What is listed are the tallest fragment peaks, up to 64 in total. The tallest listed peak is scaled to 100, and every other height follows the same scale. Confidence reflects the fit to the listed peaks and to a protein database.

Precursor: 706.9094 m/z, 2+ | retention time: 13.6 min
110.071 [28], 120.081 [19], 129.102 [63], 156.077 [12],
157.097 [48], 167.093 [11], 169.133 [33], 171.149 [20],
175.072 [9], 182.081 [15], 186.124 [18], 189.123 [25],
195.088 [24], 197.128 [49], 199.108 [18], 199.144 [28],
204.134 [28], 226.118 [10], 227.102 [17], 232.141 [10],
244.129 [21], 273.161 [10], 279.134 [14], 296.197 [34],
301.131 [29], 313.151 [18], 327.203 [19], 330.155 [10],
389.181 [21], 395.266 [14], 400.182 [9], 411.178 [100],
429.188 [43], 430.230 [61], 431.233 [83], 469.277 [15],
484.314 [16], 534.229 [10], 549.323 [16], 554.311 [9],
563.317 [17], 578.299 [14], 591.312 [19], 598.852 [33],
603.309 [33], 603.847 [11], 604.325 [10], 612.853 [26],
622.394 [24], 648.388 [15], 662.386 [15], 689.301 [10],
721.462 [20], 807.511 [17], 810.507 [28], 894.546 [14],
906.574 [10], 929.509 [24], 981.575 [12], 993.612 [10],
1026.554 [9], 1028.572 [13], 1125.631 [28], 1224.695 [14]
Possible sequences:
1. VGSSSGKPTKPVVVA | high, 99%
Chemical formula: C62H109N17O20
Calculated mass: 1411.8035 Da
Precursor mass error: +0.5 ppm
Explained intensity: 35%
Backbone bonds with an ion: 8 of 14
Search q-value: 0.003
Measured neutral mass: 1411.804 Da
Cleavage: one end was not made by the enzyme
Explained peaks: a2 129.10, b2 157.10, y2 189.12, b3-H2O 226.12, b3 244.13, internal PVV 296.20, b4-H2O 313.15, internal KPT 327.20, internal PVVV 395.27, b5-H2O 400.18, y5 484.31, b12-H2O^2+ 554.31, b12^2+ 563.32, b7 603.31, b13-H2O^2+ 603.85, b13^2+ 612.85, internal PTKPVV 622.39, b14^2+ 662.39, y8 810.51, b10 929.51, b11 1026.55, b12 1125.63, b13 1224.70

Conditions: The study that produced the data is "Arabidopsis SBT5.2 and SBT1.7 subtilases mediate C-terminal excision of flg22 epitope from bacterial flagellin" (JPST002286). The study sought Arabidopsis apoplastic proteases that cleave bacterial flagellin at the C-terminus of the flg22 epitope. Proteins secreted into submerged culture medium were separated by native two-dimensional electrophoresis, active gel pieces were found with a fluorescence-quenching substrate and identified by in-gel digestion proteomics. Flagellin digests made with medium from wild-type and subtilase mutant plants were compared, and the leaf apoplast proteome was compared with the submerged culture medium proteome. Enzyme: trypsin. Instrument = Q Exactive; fragmentation = HCD.